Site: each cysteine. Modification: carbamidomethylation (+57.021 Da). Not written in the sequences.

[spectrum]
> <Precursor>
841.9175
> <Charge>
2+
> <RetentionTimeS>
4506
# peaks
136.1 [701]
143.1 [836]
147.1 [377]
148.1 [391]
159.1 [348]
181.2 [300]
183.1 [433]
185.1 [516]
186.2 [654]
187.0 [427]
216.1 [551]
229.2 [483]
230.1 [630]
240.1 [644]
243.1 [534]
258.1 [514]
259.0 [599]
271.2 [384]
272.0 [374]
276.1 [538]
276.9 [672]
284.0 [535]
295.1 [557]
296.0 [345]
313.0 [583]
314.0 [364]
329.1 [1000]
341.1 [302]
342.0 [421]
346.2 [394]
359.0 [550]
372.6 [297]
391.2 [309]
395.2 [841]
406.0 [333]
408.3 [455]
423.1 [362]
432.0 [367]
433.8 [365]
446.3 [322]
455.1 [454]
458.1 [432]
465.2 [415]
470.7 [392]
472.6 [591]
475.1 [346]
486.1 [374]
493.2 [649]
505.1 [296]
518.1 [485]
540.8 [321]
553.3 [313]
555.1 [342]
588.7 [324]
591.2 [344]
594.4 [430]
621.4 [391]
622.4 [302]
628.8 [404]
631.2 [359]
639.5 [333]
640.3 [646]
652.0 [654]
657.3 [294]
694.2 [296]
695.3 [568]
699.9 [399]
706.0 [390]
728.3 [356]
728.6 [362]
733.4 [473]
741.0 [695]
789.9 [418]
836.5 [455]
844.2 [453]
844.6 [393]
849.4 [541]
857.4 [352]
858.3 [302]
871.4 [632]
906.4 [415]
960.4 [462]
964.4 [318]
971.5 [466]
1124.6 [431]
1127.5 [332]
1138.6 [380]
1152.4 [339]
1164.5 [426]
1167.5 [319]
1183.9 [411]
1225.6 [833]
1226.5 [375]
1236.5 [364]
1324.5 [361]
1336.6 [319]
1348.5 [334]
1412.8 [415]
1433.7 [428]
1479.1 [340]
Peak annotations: 147.1 y1 +K; 733.4 y6; 1138.6 y9 +FEE; 1225.6 y10 +S; 230.1 b3 +GDG; 359.0 b4 +E; 458.1 b5 +V; 341.1 b4-H2O or y3-H2O; 1324.5 b12 or y11; 1226.5 y10 isotope
Proposed sequence: GDGEVSFEEFQVLVK
Reliability: moderate, 75%
Neutral mass: 1681.820 Da

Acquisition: The protease here was trypsin. Dissociation method: HCD. Fragment masses are of low resolution, good to about 0.5 m/z.